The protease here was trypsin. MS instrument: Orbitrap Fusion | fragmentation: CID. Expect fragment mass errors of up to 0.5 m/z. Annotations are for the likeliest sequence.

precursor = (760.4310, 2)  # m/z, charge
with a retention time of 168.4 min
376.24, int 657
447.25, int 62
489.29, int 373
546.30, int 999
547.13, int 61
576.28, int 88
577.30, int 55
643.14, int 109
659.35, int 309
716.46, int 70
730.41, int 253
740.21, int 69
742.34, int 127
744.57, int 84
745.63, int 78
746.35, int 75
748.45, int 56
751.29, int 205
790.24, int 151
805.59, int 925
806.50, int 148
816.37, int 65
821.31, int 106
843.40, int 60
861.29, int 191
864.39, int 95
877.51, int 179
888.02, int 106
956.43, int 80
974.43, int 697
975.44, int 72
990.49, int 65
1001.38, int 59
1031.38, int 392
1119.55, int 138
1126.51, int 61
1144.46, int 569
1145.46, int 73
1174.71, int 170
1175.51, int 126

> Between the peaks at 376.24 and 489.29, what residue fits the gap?
A gap of 113.05 fits leucine or isoleucine (L/I), residue mass 113.08.

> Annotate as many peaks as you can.
ion	m/z
y1	376.24
y2	489.29
y3	546.30
y3 isotope	547.13
b6	643.14
y4	659.35
y5	730.41
p-H2O++	751.29
b7	790.24
b8-H2O	843.40
b8	861.29
y6	877.51
b9-H2O	956.43
b9	974.43
b9 isotope	975.44
y7	990.49
b10	1031.38
y8	1119.55
b11-H2O	1126.51
b11	1144.46
b11 isotope	1145.46

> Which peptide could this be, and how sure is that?
* DEGVELFAIGIK(tmt): 99%

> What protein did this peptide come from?
Collagen alpha-1(XII) chain (COL12A1, Q99715), residues 1325 to 1336.

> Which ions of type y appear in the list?
y1, y2, y3, y4, y5, y6, y7 and y8.

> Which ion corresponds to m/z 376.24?
The peak at m/z 376.24 is the ion y1, which here means the last residue (K), charge 1+.

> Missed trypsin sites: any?
No, none.